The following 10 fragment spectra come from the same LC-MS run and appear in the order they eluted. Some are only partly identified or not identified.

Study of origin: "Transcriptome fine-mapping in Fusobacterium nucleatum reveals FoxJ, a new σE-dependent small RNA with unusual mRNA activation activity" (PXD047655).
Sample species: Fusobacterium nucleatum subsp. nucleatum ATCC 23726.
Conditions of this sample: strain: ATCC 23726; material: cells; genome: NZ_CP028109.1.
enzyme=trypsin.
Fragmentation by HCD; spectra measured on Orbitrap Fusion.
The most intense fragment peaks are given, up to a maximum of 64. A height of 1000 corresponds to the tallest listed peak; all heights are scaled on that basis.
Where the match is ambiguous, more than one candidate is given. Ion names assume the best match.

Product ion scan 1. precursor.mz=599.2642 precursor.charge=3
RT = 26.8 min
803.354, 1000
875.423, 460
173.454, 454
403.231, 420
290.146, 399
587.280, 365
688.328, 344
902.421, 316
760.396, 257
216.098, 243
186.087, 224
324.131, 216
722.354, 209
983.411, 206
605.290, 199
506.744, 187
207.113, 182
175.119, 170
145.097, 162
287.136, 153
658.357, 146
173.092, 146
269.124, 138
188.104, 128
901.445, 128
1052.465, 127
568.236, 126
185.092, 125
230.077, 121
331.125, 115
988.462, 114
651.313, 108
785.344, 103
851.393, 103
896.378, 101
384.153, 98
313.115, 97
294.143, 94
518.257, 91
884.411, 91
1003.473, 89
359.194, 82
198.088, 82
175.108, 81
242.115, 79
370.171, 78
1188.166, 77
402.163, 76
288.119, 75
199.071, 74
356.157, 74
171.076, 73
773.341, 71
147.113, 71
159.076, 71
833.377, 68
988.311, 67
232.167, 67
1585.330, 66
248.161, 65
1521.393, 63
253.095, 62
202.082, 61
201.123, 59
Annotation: none
Top candidate: none found

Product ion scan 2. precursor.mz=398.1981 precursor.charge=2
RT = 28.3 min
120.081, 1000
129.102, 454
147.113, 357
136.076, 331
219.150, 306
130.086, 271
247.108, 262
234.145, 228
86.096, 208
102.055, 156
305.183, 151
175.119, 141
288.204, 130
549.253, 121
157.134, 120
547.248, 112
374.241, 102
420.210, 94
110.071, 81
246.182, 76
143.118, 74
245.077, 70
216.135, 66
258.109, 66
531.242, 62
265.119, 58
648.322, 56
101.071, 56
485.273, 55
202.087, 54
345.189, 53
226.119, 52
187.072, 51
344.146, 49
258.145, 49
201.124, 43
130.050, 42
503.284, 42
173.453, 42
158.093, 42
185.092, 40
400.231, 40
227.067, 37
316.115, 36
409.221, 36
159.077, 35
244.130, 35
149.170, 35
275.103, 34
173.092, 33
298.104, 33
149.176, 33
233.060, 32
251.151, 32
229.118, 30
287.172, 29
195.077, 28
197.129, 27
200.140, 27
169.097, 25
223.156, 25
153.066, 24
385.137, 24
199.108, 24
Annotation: 120.081 is immonium F, 129.102 is y1-H2O, 147.113 is y1, 219.150 is a2, 130.086 is y1-NH3, 234.145 is y2, 102.055 is immonium E, 305.183 is y3, 549.253 is y5, 420.210 is y4, 245.077 is int ED, 216.135 is y2-H2O, 531.242 is y5-H2O, 648.322 is y6, 187.072 is int DA, 344.146 is int VED, 201.124 is int VE-CO, 227.067 is int ED-H2O, 316.115 is int EDA, 159.077 is int AS, 298.104 is int EDA-H2O, 229.118 is int VE, 287.172 is y3-H2O
Top candidate: FVEDASK 98%

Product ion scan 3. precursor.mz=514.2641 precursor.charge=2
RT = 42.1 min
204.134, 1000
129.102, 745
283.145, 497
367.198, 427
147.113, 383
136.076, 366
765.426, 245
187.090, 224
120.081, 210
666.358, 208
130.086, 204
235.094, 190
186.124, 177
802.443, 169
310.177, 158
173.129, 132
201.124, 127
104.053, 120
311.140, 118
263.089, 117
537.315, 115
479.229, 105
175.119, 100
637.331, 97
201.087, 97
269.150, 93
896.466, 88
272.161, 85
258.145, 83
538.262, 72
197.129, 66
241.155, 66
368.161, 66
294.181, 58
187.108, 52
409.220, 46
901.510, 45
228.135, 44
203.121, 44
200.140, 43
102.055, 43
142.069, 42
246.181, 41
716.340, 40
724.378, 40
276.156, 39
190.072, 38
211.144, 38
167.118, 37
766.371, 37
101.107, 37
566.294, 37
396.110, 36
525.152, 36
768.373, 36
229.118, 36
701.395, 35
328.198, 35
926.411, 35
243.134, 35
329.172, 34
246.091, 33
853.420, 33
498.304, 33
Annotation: none
Top candidate: unidentified

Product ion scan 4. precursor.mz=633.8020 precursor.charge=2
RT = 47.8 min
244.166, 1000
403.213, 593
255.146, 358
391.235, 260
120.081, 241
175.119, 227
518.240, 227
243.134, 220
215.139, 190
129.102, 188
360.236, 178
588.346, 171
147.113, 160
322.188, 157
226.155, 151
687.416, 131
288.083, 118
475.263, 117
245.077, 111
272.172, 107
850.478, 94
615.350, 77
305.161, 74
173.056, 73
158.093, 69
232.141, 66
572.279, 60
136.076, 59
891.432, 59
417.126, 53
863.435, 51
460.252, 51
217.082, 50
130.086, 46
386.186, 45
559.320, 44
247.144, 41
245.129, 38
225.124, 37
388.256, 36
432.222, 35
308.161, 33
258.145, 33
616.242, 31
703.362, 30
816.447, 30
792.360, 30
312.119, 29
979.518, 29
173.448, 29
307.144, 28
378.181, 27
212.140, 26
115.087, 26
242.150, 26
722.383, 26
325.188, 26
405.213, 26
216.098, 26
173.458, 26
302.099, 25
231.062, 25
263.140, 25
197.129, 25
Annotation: none
Top candidate: not identified

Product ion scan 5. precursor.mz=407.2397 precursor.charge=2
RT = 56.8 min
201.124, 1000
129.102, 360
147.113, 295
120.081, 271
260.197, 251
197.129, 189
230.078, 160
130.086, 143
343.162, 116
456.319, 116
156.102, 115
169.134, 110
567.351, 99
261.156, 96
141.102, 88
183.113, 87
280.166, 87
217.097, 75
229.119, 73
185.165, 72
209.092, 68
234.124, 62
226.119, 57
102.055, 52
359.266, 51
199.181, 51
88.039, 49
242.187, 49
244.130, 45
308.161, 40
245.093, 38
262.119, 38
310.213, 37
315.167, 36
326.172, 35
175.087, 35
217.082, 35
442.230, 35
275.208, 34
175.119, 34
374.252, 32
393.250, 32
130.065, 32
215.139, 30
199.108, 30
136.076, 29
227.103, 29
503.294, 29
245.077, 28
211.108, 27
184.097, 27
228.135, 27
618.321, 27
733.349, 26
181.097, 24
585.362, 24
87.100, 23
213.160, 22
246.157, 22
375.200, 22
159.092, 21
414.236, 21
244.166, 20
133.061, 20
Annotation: 201.124 is a2, 129.102 is y1-H2O, 147.113 is y1, 260.197 is y2, 197.129 is int PV, 130.086 is y1-NH3, 456.319 is y4, 169.134 is int PV-CO, 567.351 is y5-H2O, 229.119 is b2, 185.165 is int VI-CO, 209.092 is int EP-H2O, 102.055 is immonium E, 359.266 is y3, 88.039 is a1, 242.187 is y2-H2O, 308.161 is int EPV-H2O, 310.213 is int PVI, 326.172 is int EPV, 199.108 is int EP-CO, 227.103 is int EP, 211.108 is b2-H2O, 585.362 is y5, 213.160 is int VI
Top candidate: DIEPVIK 90%

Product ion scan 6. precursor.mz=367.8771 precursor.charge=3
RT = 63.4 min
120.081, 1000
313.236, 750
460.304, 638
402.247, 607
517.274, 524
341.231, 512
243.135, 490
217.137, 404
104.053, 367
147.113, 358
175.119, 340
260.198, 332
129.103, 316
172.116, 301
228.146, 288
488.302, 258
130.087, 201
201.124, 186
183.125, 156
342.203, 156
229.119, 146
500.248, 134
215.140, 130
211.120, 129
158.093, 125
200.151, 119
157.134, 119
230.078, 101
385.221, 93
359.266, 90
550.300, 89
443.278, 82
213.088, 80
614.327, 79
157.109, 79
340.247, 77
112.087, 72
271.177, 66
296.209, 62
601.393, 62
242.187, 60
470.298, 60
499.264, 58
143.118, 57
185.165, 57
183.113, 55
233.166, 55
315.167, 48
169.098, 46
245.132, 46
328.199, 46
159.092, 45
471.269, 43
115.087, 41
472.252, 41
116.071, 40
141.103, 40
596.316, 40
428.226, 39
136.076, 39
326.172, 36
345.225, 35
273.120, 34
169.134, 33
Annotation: none
Top candidate: no peptide assigned

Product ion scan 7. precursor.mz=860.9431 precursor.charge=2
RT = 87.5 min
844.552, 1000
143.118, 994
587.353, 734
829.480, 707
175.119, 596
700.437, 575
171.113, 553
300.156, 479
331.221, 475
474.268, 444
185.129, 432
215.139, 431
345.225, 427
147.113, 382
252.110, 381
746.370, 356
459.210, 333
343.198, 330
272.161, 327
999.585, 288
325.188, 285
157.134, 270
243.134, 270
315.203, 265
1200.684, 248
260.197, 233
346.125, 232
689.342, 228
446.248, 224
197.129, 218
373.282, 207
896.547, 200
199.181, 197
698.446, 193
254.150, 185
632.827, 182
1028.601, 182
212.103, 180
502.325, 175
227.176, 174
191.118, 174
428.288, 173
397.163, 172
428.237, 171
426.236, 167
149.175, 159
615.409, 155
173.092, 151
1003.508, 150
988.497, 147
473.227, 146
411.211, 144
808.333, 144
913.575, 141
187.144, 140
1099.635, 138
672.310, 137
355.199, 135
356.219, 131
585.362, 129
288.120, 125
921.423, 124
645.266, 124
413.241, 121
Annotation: none
Top candidate: no reliable match

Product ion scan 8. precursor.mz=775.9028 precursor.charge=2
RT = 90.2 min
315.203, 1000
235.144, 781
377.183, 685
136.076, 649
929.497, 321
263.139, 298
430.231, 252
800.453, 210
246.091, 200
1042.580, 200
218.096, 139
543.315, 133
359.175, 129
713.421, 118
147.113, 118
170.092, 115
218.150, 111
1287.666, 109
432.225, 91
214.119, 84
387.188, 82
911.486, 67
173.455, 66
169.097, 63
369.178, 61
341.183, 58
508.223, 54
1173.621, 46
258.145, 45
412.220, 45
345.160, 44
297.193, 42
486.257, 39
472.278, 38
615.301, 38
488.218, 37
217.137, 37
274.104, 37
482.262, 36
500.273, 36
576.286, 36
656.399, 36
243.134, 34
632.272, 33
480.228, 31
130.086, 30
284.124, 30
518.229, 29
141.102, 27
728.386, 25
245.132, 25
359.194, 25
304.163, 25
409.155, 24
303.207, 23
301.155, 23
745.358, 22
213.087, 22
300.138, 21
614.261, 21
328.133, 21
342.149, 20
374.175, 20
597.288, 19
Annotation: 315.203 is y3, 235.144 is a2, 377.183 is b3, 136.076 is immonium Y, 929.497 is y9, 263.139 is b2, 430.231 is y4, 800.453 is y8, 246.091 is int NM, 1042.580 is y10, 218.096 is int NM-CO, 543.315 is y5, 359.175 is b3-H2O, 713.421 is y7, 147.113 is y1, 218.150 is y2, 1287.666 is y12, 214.119 is int VN, 387.188 is int IESG, 911.486 is y9-H2O, 169.097 is int PA, 508.223 is b4, 1173.621 is y11, 258.145 is int SGI, 412.220 is y4-H2O, 345.160 is int VNM, 297.193 is y3-H2O, 488.218 is int NMIE, 274.104 is int ESG, 656.399 is y6, 243.134 is int IE, 480.228 is a4, 130.086 is y1-NH3, 284.124 is int DPA, 141.102 is int PA-CO, 245.132 is b2-H2O, 213.087 is int DP, 374.175 is int MIE
Top candidate: YVNMIESGIIDPAK picked at isotope +1 90%

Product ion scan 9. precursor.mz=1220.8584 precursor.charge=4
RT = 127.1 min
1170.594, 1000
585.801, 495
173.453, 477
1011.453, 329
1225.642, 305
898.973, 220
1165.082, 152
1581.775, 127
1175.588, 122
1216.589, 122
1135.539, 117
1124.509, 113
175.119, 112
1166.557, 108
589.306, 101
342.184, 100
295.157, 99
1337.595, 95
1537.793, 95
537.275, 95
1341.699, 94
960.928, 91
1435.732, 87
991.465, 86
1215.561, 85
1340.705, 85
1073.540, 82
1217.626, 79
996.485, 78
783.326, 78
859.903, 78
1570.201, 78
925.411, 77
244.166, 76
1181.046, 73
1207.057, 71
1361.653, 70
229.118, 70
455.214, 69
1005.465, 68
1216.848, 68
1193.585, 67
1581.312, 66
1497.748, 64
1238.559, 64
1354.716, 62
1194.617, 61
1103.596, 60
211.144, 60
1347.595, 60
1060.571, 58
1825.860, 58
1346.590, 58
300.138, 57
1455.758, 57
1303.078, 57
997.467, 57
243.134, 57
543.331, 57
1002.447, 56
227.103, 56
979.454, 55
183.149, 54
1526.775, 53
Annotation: none
Top candidate: no confident match

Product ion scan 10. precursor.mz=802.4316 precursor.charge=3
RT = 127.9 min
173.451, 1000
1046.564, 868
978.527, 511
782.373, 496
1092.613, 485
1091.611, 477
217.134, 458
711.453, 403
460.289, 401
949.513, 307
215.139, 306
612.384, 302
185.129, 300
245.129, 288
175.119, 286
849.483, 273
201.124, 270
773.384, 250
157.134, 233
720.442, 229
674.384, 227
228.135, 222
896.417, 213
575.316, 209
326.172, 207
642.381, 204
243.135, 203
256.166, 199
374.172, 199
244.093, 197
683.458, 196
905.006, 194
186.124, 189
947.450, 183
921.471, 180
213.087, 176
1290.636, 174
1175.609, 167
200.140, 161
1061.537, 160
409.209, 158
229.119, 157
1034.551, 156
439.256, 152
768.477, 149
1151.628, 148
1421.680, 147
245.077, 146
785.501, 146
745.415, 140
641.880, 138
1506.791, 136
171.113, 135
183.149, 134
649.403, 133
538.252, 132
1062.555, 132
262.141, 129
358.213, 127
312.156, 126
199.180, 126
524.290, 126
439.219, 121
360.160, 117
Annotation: none
Top candidate: unknown